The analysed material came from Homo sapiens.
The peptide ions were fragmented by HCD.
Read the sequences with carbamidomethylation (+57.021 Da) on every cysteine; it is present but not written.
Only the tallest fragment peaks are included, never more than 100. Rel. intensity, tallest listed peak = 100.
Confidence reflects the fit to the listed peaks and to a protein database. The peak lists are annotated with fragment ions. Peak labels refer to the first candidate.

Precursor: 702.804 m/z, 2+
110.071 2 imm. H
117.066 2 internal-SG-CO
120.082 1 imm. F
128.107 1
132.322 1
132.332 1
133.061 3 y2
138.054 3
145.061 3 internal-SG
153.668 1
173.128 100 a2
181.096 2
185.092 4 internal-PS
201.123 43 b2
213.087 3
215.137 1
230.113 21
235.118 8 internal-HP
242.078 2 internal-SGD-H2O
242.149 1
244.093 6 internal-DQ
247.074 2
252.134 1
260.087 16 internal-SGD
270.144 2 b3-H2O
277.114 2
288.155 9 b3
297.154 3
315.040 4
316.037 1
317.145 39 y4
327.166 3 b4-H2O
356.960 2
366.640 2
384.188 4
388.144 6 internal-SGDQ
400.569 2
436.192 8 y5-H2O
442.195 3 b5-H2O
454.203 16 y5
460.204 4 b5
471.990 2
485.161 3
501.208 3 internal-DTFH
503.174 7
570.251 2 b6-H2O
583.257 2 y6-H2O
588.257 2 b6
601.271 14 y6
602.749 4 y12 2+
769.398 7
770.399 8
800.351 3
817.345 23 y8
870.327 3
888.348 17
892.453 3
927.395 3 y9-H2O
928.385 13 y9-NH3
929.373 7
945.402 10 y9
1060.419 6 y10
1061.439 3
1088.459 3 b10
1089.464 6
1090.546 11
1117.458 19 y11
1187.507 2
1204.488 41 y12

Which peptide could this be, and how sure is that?
SLSGDQDTFHPSGG (0.99)

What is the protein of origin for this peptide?
CD44 antigen (CD44, P16070), residues 601 to 614.

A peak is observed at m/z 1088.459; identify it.
The ion b10 accounts for m/z 1088.459: the first 10 residues (SLSGDQDTFH), charge 1+.

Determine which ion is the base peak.
m/z 173.128 is a2: the first 2 residues (SL), charge 1+, minus CO.

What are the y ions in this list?
y2, y4, y5, y6, y8, y9, y10, y11 and y12.